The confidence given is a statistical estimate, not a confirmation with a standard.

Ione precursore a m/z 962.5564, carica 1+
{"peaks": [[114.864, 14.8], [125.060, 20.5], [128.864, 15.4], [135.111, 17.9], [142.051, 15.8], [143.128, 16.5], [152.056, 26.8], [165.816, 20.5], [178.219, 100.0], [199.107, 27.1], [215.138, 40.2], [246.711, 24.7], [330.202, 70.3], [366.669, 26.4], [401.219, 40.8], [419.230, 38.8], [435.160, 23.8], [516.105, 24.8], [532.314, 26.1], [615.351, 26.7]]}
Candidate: TLFGLTPTL (confidence 99%)
Calculated mass: 961.5484 Da; Error: +0.7 ppm; Intensity explained: 39%; Backbone bonds with an ion: 4 of 8; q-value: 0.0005; Protein's organism: Homo sapiens; Precursor neutral mass: 961.549 Da
Peak annotations: y3 = 330.20, b2 = 215.14, b4 = 419.23, b5 = 532.31, b4-H2O = 401.22, b6-H2O = 615.35

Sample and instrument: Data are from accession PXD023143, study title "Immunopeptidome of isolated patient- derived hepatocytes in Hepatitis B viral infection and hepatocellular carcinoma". Source organism: Homo sapiens. Recorded for this sample: extract: HLA-I bound peptides (immunoprecipitation). Keep in mind that nobody digested this sample with a protease before measuring it. MS/MS on Orbitrap Fusion Lumos, fragmentation by HCD.